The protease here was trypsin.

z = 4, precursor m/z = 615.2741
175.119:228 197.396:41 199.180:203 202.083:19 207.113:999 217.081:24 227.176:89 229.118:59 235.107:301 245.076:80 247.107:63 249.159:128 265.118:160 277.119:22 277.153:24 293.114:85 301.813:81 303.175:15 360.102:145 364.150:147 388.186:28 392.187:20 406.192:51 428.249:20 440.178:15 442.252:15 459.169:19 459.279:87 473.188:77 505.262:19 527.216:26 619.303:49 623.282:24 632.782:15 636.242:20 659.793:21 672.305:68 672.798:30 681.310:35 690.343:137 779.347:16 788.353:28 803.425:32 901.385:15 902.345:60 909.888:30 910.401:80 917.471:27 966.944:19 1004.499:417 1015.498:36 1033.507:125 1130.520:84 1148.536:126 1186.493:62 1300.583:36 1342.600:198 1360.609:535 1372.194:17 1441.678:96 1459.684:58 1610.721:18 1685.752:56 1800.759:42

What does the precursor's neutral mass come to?
It is 2457.067 Da, since (m/z − 1.00728) × 4 gives that value.

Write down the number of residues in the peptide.
It contains 20 residues.

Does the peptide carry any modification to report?
None to report.

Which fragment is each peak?
a2 = 207.113, y11 = 1360.609, b2 = 235.107, y1 = 175.119, y11-H2O = 1342.600, internal EY-CO = 265.118, b3 = 364.150, internal DED = 360.102, internal YL-CO = 249.159, y9 = 1148.536, y8 = 1033.507, y12-H2O = 1441.678, y3 = 459.279, internal EY = 293.114, y9-H2O = 1130.520, internal DE = 245.076, internal LDED = 473.188, y11-NH3++ = 672.305, internal LD = 229.118, y12 = 1459.684, y14-H2O = 1685.752, y15-H2O = 1800.759, y8-H2O = 1015.498, y15++ = 909.888, b4 = 527.216, internal YL = 277.153, internal SE = 217.081, y10-H2O++ = 623.282, internal FE = 277.119, internal DEDV = 459.169, y13-NH3++ = 779.347, internal FEY = 440.178, y15-NH3++ = 901.385, y3-NH3 = 442.252

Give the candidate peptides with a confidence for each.
SFEYLDEDVPDDSESRDQRR (almost certain)
Probably mixed in: LISNLANVGDSK [z=2] - b2 = 227.176, y4 = 406.192, b4 = 428.249, y5 = 505.262, y6 = 619.303, y7 = 690.343, y8 = 803.425, y9 = 917.471, y10 = 1004.499